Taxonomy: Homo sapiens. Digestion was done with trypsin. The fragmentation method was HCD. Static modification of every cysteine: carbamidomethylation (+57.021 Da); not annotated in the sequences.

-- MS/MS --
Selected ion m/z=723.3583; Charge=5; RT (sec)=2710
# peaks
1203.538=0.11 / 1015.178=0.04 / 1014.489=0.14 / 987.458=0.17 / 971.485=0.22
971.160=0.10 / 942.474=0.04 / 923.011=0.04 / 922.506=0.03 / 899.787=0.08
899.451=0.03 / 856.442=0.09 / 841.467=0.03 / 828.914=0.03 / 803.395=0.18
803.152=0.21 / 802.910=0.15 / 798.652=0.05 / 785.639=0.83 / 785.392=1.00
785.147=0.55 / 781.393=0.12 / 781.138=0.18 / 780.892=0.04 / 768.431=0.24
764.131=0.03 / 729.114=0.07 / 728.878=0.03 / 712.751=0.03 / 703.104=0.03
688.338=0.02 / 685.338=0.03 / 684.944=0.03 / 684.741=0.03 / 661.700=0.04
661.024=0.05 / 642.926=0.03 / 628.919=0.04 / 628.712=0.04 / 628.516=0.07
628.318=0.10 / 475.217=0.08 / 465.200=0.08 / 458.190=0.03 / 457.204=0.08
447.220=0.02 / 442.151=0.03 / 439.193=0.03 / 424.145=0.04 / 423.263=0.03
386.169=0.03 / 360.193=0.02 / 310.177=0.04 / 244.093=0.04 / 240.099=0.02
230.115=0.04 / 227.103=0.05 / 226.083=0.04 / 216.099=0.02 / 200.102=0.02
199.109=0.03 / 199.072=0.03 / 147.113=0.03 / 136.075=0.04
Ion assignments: y16++ 922.506 | y17+++ +H 661.024 | y22+++ 856.442 | y23+++ +E 899.451 | y25+++ +SQ 971.160 | b5 475.217 | b4-H2O 386.169 | b5-H2O 457.204 | b5-NH3 458.190 | a5 447.220 | imm. Y 136.075 | y23+++ 13C 899.787 | y16++ 13C 923.011
Match: SSTQAPESQESQEELHYATLNFPGVRPRPEAR as its M+1 isotope [tentative] or SSTQAPESQESQEELHYATLN[+0.9840]FPGVRPRPEAR [speculative]
Precursor neutral mass: 3611.755 Da (M+1 peak)